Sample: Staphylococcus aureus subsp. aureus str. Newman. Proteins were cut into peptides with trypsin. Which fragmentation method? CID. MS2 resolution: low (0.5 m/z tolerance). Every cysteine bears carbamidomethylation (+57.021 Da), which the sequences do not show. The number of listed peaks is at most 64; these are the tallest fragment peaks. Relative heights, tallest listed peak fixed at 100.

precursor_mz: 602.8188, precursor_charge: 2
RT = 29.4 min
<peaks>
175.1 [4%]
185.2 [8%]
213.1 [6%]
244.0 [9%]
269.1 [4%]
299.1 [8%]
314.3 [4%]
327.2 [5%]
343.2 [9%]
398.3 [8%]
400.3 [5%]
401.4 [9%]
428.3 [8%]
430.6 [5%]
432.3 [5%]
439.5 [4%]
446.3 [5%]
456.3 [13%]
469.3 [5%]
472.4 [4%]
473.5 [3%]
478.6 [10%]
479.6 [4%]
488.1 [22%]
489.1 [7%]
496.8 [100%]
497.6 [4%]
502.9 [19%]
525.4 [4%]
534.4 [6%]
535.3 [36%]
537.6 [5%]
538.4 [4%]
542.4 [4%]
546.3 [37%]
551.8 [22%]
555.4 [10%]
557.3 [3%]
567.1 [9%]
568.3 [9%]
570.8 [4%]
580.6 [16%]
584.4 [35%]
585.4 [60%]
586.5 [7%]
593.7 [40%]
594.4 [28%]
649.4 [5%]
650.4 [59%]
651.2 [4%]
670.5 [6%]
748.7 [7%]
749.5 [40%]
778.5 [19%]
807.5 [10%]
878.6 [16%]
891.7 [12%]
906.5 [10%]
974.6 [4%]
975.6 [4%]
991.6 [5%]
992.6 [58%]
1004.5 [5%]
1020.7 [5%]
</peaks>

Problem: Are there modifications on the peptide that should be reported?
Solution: Affirmative: a heavy SILAC label on R10.

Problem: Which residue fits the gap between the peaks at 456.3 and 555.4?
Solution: Spacing 99.1 -> valine (V), residue mass 99.1.

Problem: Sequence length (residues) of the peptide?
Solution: The peptide is 10 residues long.

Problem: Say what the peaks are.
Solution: {"y3 +VNR(+10)": 398.3, "y4 +H": 535.3, "y5 +D": 650.4, "y6 +V": 749.5, "y7 +E": 878.6, "y8 +N": 992.6, "y8^2+": 496.8, "y9^2+ +V": 546.3, "b2 +IV": 213.1, "b3 +N": 327.2, "b4 +E": 456.3, "b5 +V": 555.4, "b6 +D": 670.5, "b7 +H": 807.5, "b8 +V": 906.5, "b9 +N": 1020.7, "y8-H2O": 974.6, "y8-H2O^2+": 488.1, "a4": 428.3, "y2 or a3": 299.1, "parent-H2O^2+": 593.7}

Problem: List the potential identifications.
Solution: IVNEVDHVNR(+10) (secure, 99%)

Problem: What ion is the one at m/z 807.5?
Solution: You are looking at b7 at m/z 807.5, which corresponds to the first 7 residues (IVNEVDH), charge 1+.

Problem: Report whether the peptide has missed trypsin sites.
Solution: Count: 0.